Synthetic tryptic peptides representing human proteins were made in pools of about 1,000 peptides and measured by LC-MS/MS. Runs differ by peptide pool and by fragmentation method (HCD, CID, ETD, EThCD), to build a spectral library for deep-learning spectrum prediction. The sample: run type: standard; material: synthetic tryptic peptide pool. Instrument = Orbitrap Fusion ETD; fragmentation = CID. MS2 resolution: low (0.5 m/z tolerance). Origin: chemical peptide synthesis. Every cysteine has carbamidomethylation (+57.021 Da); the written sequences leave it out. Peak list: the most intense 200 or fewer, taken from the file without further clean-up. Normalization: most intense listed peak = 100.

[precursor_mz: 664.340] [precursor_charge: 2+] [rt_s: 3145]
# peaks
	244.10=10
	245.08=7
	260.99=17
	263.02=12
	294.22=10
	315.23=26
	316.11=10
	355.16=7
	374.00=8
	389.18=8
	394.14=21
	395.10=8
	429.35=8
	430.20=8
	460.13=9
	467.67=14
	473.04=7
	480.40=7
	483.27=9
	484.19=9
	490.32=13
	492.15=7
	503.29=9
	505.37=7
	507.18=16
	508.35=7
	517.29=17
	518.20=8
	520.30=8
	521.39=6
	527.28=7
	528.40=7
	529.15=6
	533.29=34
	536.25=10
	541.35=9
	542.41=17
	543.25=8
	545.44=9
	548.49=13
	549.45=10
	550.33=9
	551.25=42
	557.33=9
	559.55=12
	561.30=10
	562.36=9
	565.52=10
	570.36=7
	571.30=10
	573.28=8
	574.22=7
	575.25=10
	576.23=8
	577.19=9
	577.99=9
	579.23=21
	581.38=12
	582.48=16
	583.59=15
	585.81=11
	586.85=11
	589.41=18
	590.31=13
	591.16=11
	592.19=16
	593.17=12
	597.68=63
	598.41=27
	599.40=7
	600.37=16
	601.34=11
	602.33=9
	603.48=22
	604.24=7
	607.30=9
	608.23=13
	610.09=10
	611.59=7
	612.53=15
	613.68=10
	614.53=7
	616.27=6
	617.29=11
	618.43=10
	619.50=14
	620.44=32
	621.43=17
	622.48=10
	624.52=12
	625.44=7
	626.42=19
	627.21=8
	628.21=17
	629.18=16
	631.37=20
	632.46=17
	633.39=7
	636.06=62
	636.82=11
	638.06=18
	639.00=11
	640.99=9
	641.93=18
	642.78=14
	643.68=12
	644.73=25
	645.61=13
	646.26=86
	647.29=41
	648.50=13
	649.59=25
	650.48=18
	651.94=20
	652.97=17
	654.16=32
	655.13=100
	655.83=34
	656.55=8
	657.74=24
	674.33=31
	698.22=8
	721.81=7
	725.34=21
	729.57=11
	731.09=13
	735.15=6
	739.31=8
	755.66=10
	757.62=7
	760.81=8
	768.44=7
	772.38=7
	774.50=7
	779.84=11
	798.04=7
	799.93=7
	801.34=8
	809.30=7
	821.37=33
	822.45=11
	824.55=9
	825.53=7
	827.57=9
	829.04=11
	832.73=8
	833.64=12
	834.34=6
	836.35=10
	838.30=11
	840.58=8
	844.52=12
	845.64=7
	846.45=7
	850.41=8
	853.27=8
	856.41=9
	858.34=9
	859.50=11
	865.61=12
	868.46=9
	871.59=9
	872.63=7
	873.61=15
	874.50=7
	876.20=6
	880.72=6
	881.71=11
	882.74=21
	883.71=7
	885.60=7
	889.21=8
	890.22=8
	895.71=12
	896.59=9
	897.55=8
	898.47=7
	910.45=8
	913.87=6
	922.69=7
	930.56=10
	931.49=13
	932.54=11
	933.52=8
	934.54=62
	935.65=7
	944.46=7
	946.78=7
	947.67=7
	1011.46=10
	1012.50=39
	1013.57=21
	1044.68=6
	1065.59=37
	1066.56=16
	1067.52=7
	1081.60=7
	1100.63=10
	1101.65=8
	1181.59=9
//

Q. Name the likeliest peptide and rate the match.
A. GHVPVLAFIMED
Estimated confidence: 99%

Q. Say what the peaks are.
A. 655.13 precursor-H2O++, 934.54 b9+, 636.06 y11++, 1065.59 b10+, 533.29 b10++, 821.37 b8+, 654.16 y5+, 674.33 b7+, 394.14 y3+, 725.34 y6+, 1066.56 b10+ isotope, 507.18 y4+, 490.32 b5+, 263.02 y2+, 822.45 b8+ isotope, 838.30 y7+, 294.22 b3+, 395.10 y3+ isotope, 508.35 y4+ isotope, 935.65 b9+ isotope

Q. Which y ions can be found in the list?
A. y2, y3, y4, y5, y6, y7 and y11.

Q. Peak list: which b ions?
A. b3, b5, b7, b8, b9 and b10.

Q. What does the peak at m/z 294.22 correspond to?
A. You are looking at b3+ at m/z 294.22, which corresponds to the first 3 residues (GHV), charge 1+.

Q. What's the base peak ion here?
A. Ion: precursor-H2O++. m/z: 655.13. Corresponds to the whole peptide after loss of water.